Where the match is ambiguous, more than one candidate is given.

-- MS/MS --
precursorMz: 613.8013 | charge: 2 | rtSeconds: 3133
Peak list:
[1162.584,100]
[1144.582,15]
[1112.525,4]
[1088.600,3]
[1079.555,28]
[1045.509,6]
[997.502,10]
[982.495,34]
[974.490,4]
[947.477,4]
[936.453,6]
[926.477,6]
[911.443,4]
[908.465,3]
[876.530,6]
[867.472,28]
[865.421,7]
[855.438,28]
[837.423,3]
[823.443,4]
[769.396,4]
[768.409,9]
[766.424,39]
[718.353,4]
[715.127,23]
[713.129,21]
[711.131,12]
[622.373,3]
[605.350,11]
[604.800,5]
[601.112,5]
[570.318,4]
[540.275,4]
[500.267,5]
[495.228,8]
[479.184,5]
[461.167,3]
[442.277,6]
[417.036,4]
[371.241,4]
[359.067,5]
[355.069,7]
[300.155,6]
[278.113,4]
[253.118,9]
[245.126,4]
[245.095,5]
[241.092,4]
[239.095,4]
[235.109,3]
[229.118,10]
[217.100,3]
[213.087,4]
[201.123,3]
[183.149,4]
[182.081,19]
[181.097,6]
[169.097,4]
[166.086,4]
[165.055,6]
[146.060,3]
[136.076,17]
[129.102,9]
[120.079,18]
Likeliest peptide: M(+15.99)PDTPRLFAY, 99%
Modified residues: oxidation on M1
Formula: C56H83N13O16S
Monoisotopic mass: 1225.5801 Da
Error: +6.4 ppm
Matched intensity: 36%
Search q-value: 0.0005
From protein: SLAM family member 7 (SLAMF7, Q9NQ25)
Protein's organism: Homo sapiens
Measured neutral mass: 1225.588 Da
Annotated peaks: imm. F 120.079; imm. Y 136.076; b2-CH4SO 181.097; y1 182.081; a2 217.100; y2-H2O 235.109; b2 245.095; y2 253.118; b4 461.167; y9 2+ 540.275; precursor-H2O 2+ 604.800; y6 766.424; y7 867.472; b8 974.490; y8 982.495; b9 1045.509; y9 1079.555

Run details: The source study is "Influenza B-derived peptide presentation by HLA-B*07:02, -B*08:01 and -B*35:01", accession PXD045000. This sample is of Homo sapiens origin. Experimental condition: strain: C1R.B*35:01; material: B-lymphoblastoid cells; genotype: transfected with HLA-B*35:01; treatment: uninfected; extract: HLA class I peptides immunopurified with W6/32 antibody; fraction: pool 7. No protease step here; the peptides were measured undigested. Spectrometer: Q Exactive.